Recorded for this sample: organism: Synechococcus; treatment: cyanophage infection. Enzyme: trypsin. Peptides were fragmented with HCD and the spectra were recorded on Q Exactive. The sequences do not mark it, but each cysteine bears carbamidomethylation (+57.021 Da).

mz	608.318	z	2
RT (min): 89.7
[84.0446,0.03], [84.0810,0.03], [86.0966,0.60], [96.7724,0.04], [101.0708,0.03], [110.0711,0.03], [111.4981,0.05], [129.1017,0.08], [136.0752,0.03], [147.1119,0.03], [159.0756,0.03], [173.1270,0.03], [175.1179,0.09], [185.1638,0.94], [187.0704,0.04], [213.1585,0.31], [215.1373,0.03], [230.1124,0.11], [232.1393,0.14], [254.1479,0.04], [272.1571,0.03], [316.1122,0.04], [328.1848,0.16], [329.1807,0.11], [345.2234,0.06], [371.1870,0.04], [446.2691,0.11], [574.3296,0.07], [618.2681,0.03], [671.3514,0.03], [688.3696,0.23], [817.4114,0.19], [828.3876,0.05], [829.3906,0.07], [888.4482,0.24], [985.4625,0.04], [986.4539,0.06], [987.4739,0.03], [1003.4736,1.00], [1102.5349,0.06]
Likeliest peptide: LVDAENQTLGR (confidence 99%)
Chemical formula: C50H86N16O19; Theoretical neutral mass: 1214.6255 Da; Matched intensity: 87%; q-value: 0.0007; Termini: one end was not made by the enzyme; Order not fixed by the main ion series: none
Explained peaks:
[84.0446,0.03] <immonium E-H2O>, [84.0810,0.03] <?>, [86.0966,0.60] <immonium L/I>, [96.7724,0.04] <?>, [101.0708,0.03] <immonium Q>, [110.0711,0.03] <?>, [111.4981,0.05] <?>, [129.1017,0.08] <?>, [136.0752,0.03] <?>, [147.1119,0.03] <?>, [159.0756,0.03] <int(DA-CO)>, [173.1270,0.03] <?>, [175.1179,0.09] <y1>, [185.1638,0.94] <a2>, [187.0704,0.04] <int(DA)>, [213.1585,0.31] <b2>, [215.1373,0.03] <int(TL)>, [230.1124,0.11] <int(QT)>, [232.1393,0.14] <y2>, [254.1479,0.04] <int(TLG-H2O)>, [272.1571,0.03] <int(TLG)>, [316.1122,0.04] <int(DAE)>, [328.1848,0.16] <b3>, [329.1807,0.11] <?>, [345.2234,0.06] <y3>, [371.1870,0.04] <?>, [446.2691,0.11] <y4>, [574.3296,0.07] <y5>, [618.2681,0.03] <?>, [671.3514,0.03] <?>, [688.3696,0.23] <y6>, [817.4114,0.19] <y7>, [828.3876,0.05] <?>, [829.3906,0.07] <?>, [888.4482,0.24] <y8>, [985.4625,0.04] <y9-H2O>, [986.4539,0.06] <y9-NH3>, [987.4739,0.03] <?>, [1003.4736,1.00] <y9>, [1102.5349,0.06] <y10>